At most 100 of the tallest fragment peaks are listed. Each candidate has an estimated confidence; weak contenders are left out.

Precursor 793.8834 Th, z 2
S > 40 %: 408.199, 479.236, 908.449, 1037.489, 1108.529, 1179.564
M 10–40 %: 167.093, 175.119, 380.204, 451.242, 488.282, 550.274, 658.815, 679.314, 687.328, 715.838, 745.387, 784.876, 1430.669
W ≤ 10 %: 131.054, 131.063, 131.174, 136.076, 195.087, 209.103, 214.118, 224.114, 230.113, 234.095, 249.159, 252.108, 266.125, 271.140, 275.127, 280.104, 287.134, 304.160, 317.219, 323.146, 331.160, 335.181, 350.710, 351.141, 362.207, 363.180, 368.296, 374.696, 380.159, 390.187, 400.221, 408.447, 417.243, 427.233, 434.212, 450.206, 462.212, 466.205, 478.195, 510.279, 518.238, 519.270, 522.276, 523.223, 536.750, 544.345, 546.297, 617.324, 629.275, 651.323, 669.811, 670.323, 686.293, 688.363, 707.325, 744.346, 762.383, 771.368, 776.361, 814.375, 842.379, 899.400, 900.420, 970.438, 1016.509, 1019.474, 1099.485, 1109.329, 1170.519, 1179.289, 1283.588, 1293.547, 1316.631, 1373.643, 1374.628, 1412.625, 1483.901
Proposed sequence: [Carbamidomethyl]-VGGHAAEYGAEALER [more likely than not]
Measured neutral mass: 1585.752 Da
Fragment matches: 136.08 imm Y | 167.09 int GH-CO | 175.12 y1 | 195.09 int GH | 209.10 int HA | 214.12 b2 | 252.11 int GGH | 266.13 int GHA | 271.14 b3 | 287.13 y2-NH3 | 304.16 y2 | 323.15 int GGHA | 331.16 b7-H2O^2+ | 380.20 a4 | 390.19 b4-H2O | 400.22 y3-NH3 | 408.20 b4 | 417.24 y3 | 450.21 b9^2+ | 451.24 a5 | 479.24 b5 | 488.28 y4 | 522.28 a6 | 550.27 b6 | 617.32 y5 | 651.32 a7 | 658.82 y12^2+ | 679.31 b7 | 687.33 y13^2+ | 688.36 y6 | 707.33 y14-NH3^2+ | 715.84 y14^2+ | 745.39 y7 | 784.88 p-H2O^2+ | 842.38 b8 | 899.40 b9 | 908.45 y8 | 970.44 b10 | 1019.47 y9-H2O | 1037.49 y9 | 1099.49 b11 | 1108.53 y10 | 1170.52 b12 | 1179.56 y11 | 1283.59 b13 | 1316.63 y12 | 1373.64 y13 | 1430.67 y14

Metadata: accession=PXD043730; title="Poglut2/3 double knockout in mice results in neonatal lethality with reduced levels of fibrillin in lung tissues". Species of origin: Mus musculus. Digestion protease: trypsin. Which instrument and fragmentation? Q Exactive and HCD.